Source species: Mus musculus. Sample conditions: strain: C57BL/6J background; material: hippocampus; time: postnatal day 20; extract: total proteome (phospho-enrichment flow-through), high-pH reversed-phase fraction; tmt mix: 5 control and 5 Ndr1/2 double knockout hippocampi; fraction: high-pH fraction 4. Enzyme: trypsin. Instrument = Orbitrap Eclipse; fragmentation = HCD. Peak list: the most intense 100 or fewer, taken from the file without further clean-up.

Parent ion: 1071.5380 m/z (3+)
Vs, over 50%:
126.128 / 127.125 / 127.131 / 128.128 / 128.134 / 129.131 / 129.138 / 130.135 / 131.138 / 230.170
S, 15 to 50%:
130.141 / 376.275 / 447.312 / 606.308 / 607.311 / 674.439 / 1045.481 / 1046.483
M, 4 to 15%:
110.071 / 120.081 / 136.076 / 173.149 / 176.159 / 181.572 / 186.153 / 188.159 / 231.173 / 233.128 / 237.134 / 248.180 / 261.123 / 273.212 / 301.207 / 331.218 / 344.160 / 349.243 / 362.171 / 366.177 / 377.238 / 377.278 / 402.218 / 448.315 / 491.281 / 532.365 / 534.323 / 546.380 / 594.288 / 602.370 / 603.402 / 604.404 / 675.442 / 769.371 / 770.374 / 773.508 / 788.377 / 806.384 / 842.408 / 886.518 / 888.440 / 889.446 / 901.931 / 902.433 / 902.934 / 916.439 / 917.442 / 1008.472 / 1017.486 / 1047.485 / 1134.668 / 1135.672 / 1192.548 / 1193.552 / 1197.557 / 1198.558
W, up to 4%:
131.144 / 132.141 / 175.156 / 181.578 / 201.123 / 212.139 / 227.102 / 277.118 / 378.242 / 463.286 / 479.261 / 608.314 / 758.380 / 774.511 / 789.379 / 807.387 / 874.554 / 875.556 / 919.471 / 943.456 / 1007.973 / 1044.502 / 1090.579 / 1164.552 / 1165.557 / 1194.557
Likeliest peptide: [TMT6plex]-FNDYFEFPRELDM[Oxidation]EPYTVAGVAK[TMT6plex]
Probability correct: 99%
PTMs: a TMT 6/10/11-plex tag on the N-terminus, oxidation on M13 and a TMT 6/10/11-plex tag on K23
Calculated monoisotopic mass: 3211.5942 Da
Precursor mass error: -0.6 ppm
Backbone bonds with an ion: 16 of 22
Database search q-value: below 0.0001
Protein: Ubiquitin carboxyl-terminal hydrolase 9X (Usp9x, P70398)
Residues: 1812-1834
Order not fixed by the main ion series: P8-D12, M13-E14, P15-Y16
Annotated peaks: 120.081 imm F, 126.128 reporter ion, 127.125 reporter ion, 127.131 reporter ion, 128.128 reporter ion, 128.134 reporter ion, 129.131 reporter ion, 129.138 reporter ion, 130.135 reporter ion, 130.141 reporter ion, 131.138 reporter ion, 131.144 reporter ion, 132.141 reporter ion M+1, 136.076 imm Y, 230.170 tag ion, 231.173 tag ion M+1, 344.160 internal PYT-18, 349.243 a1, 362.171 internal PYT, 376.275 y1, 377.238 b1, 377.278 y1 M+1, 378.242 b1 M+1, 447.312 y2, 448.315 y2 M+1, 463.286 a2, 491.281 b2, 546.380 y3, 603.402 y4, 604.404 y4 M+1, 606.308 b3, 607.311 b3 M+1, 608.314 b3 M+2, 674.439 y5, 675.442 y5 M+1, 769.371 b4, 770.374 b4 M+1, 773.508 y6, 774.511 y6 M+1, 874.554 y7, 875.556 y7 M+1, 888.440 a5, 889.446 a5 M+1, 901.931 b12^2+, 902.433 b12^2+ M+1, 902.934 b12^2+ M+2, 916.439 b5, 917.442 b5 M+1, 1017.486 a6, 1045.481 b6, 1046.483 b6 M+1, 1047.485 b6 M+2, 1134.668 y9, 1135.672 y9 M+1, 1164.552 a7, 1165.557 a7 M+1, 1192.548 b7, 1193.552 b7 M+1, 1194.557 b7 M+2